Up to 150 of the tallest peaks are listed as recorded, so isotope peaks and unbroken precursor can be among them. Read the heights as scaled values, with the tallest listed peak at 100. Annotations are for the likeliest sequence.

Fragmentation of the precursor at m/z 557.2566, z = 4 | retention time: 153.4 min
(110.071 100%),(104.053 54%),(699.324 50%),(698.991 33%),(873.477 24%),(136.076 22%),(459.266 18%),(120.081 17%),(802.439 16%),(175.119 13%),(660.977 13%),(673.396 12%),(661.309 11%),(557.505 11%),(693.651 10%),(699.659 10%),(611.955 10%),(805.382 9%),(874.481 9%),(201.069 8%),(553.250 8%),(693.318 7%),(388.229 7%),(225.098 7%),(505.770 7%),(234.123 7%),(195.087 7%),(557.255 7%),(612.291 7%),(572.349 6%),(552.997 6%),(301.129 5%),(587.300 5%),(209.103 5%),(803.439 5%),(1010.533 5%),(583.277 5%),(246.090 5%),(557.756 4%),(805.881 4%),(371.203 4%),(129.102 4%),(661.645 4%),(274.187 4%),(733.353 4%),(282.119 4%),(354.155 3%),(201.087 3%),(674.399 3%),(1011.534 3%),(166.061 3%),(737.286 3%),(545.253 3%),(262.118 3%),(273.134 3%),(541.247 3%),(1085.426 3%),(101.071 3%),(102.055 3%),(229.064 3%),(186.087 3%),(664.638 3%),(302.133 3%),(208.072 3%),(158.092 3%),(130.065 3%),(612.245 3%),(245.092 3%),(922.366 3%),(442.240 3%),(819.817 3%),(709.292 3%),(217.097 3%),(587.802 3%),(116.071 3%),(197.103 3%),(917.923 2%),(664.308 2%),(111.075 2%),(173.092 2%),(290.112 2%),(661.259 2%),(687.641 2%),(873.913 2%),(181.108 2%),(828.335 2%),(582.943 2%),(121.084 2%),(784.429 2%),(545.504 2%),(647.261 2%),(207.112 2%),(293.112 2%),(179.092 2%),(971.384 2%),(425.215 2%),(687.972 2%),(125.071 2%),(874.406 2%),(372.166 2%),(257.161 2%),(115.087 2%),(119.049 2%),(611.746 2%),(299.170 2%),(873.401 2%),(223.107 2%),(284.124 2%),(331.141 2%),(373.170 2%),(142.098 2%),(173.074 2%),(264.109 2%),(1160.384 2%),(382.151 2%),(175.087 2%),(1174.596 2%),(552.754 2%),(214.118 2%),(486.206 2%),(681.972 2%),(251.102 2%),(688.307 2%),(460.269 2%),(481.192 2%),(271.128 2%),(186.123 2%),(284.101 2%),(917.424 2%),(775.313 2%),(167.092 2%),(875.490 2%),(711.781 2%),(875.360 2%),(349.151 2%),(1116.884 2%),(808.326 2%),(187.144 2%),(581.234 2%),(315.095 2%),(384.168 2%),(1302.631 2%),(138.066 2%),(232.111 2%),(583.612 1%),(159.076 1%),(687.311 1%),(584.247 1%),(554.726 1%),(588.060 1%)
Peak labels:
| m/z | ion |
|---|---|
| 102.055 | Imm-E |
| 104.053 | Imm-M |
| 110.071 | Imm-H |
| 111.075 | Imm-H isotope |
| 120.081 | Imm-F |
| 121.084 | Imm-F isotope |
| 136.076 | Imm-Y |
| 158.092 | y1-NH3 |
| 167.092 | internal-HG-CO |
| 173.092 | internal-AE-CO |
| 175.119 | y1 |
| 181.108 | internal-HA-CO |
| 186.087 | internal-AN |
| 186.123 | internal-NV-CO |
| 195.087 | internal-HG |
| 197.103 | internal-SH-CO |
| 201.087 | internal-AE |
| 209.103 | internal-HA |
| 214.118 | internal-NV |
| 223.107 | internal-SY-CO |
| 225.098 | internal-SH |
| 229.064 | b2-NH3 |
| 234.123 | internal-NF-CO |
| 246.090 | b2 |
| 251.102 | internal-SY |
| 257.161 | y2-NH3 |
| 262.118 | internal-NF |
| 264.109 | internal-SHG-H2O |
| 273.134 | internal-YH-CO |
| 274.187 | y2 |
| 282.119 | internal-SHG |
| 284.124 | internal-AET-H2O |
| 293.112 | internal-YE |
| 299.170 | internal-IAN |
| 301.129 | internal-YH |
| 302.133 | internal-AET |
| 331.141 | internal-NFS-H2O |
| 349.151 | internal-NFS |
| 354.155 | internal-FSH-H2O |
| 371.203 | y3-NH3 |
| 372.166 | internal-FSH |
| 388.229 | y3 |
| 442.240 | y4-NH3 |
| 459.266 | y4 |
| 460.269 | y4 isotope |
| 486.206 | internal-NFSH |
| 505.770 | y9 2+ |
| 552.754 | precursor-H2O 4+ |
| 552.997 | precursor-NH3 4+ |
| 553.250 | precursor-NH3 4+ isotope |
| 557.255 | precursor 4+ |
| 557.505 | precursor 4+ isotope |
| 557.756 | precursor 4+ 2nd isotope |
| 572.349 | y5 |
| 582.943 | y15 3+ |
| 587.300 | y10 2+ |
| 587.802 | y10 2+ isotope |
| 611.955 | y16 3+ |
| 612.291 | y16 3+ isotope |
| 660.977 | y17 3+ |
| 661.309 | y17 3+ isotope |
| 661.645 | y17 3+ 2nd isotope |
| 673.396 | y6 |
| 674.399 | y6 isotope |
| 698.991 | y18 3+ |
| 699.324 | y18 3+ isotope |
| 699.659 | y18 3+ 2nd isotope |
| 733.353 | y12 2+ |
| 784.429 | y7-H2O |
| 802.439 | y7 |
| 803.439 | y7 isotope |
| 805.382 | y14 2+ |
| 805.881 | y14 2+ isotope |
| 873.477 | y8 |
| 873.913 | y15 2+ |
| 874.481 | y8 isotope |
| 875.360 | b15-H2O 2+ |
| 875.490 | y8 2nd isotope |
| 917.424 | y16 2+ |
| 917.923 | y16 2+ isotope |
| 1010.533 | y9 |
| 1011.534 | y9 isotope |
| 1302.631 | y11 |
Leading candidate: MNFSHGSYEYHAETIANVR (99%)
Chemical formula: C97H140N28O31S
Calculated mass: 2224.9960 Da
Precursor mass error: +0.6 ppm
Protein match: Pyruvate kinase (Bma-pyk-1, A0A0K0JAY7)
Precursor neutral mass: 2224.997 Da
Order not shown by the fragments: G6-S7

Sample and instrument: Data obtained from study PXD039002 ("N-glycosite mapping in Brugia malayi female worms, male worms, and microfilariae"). Source organism: Brugia malayi. Sample conditions: material: whole worms; time: adult male; treatment: PNGase F deglycosylation in 18O water; extract: total tryptic peptides (no enrichment). Proteins were subjected to digestion with trypsin. The instrument was Q Exactive.